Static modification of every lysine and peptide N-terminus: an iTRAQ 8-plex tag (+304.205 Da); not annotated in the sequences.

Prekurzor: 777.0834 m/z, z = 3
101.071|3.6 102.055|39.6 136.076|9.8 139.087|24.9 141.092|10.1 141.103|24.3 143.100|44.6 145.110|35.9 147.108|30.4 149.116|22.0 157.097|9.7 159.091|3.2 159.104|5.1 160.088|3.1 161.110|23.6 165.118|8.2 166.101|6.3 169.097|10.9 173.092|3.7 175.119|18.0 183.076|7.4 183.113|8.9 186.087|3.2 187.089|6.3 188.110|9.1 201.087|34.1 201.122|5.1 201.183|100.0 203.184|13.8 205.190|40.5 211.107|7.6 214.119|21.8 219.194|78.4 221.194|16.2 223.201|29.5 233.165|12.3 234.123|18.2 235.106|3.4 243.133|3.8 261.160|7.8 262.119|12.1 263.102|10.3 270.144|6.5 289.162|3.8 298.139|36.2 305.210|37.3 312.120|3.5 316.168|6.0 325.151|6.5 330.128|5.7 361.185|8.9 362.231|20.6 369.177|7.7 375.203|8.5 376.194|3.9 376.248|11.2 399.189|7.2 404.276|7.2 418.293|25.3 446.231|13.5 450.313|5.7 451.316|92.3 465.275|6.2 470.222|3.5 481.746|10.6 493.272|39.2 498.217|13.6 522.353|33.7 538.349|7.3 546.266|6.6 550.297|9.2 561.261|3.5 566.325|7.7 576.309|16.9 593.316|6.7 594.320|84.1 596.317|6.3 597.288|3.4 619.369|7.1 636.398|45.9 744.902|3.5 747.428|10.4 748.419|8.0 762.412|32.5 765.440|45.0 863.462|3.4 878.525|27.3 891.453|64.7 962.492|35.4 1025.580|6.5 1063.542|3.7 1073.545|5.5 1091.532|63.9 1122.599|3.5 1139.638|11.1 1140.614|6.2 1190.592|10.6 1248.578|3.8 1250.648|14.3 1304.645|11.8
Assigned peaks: 451.32 y1 +K; 522.35 y2 +A; 636.40 y3 +N; 765.44 y4 +E; 878.53 y5 +L; 1025.58 y6 +F; 1139.64 y7 +N; 362.23 b1 +G; 493.27 b2 +M; 594.32 b3 +T; 762.41 b5 +PA; 891.45 b6 +E; 962.49 b7 +A; 1091.53 b8 +E; 1190.59 b9 +V; 1304.65 b10 +N; 619.37 y3-17; 747.43 y4-18; 748.42 y4-17; 1122.60 y7-17; 576.31 b3-18; 465.28 a2; 566.33 a3; 863.46 a6; 1063.54 a8; 270.14 int. TPA; 298.14 int. PAE; 312.12 int. EAE-18; 330.13 int. EAE; 361.19 int. VNF; 369.18 int. PAEA; 375.20 int. NFL; 399.19 int. TPAE; 498.22 int. PAEAE; 597.29 int. PAEAEV; 102.06 imm E; 305.21 cleaved tag
Rank 1: GMTPAEAEVNFLENAK
ID confidence: 99%
Other possibilities: nothing close
Modified residues: only the fixed ones | Elemental formula: C88[13C]14H165N25[15N]2O32S | Calculated monoisotopic mass: 2328.2245 Da | Error: +1.7 ppm | Intensity explained: 49% | Bonds covered: 14 of 15 | Observed mass: 2328.228 Da | Order not shown by the fragments: P4-A5

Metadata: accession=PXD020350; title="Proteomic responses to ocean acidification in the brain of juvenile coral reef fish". The sample material stems from Acanthochromis polyacanthus. Conditions of this sample: material: whole brain; time: juvenile, 5 weeks old; extract: protein, tryptic peptides, SCX fractionated; mixed channels: control and elevated CO2 (short-term, long-term, inter-generational) for sensitive and tolerant parental phenotypes. The digestion used trypsin. Instrument used: Q Exactive HF.